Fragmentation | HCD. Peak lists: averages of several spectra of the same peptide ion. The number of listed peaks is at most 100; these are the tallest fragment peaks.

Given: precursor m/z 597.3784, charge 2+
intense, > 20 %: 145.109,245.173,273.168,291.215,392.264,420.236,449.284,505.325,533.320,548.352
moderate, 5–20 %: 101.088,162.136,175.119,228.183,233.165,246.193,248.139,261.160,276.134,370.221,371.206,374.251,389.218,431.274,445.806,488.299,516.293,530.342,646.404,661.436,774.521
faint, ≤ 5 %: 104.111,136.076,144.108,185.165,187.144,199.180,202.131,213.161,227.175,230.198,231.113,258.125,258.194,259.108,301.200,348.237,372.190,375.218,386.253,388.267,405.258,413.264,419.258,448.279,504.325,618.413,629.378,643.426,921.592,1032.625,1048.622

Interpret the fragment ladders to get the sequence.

Since the precursor at m/z 597.3784 has charge 2+, its neutral mass is 1192.742 Da.

y series, C-terminal residue first, counted from water plus a proton (19.018):
y1 291.215: +272.197 = K(+144.10)
y2 392.264: +101.049 = T
y3 449.284: +57.020 = G
y4 548.352: +99.068 = V
y5 661.436: +113.084 = L/I
y6 774.521: +113.085 = L/I
y7 921.592: +147.071 = F
Remaining mass between the last y ion and MH+: 272.16 = Q with the terminal +144.10

From a start of one proton (1.007), the b ions read from the N-terminal end:
b1 273.168: +272.161 = Q with the terminal +144.10
b2 420.236: +147.068 = F
b3 533.320: +113.084 = L/I
b4 646.404: +113.084 = L/I

Matched peptide: [iTRAQ4plex]-QFLIVGTK[iTRAQ4plex]. Calculated mass: 1192.742 Da. Note that the steps do not separate L from I.

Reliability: 0.99
Fragment ions: {"y1": 291.215, "y2": 392.264, "y3": 449.284, "y4": 548.352, "y5": 661.436, "y6": 774.521, "y7": 921.592, "b1": 273.168, "b2": 420.236, "b3": 533.320, "b4": 646.404, "y2-H2O": 374.251, "y3-H2O": 431.274, "y4-H2O": 530.342, "y5-H2O": 643.426, "b3-NH3": 516.293, "b4-NH3": 629.378, "a1": 245.173, "a3": 505.325, "a4": 618.413, "int IV-CO": 185.165, "int LI-CO": 199.180, "int IV": 213.161, "int LI": 227.175, "int FL-CO": 233.165, "int FL": 261.160, "whole tag": 145.109}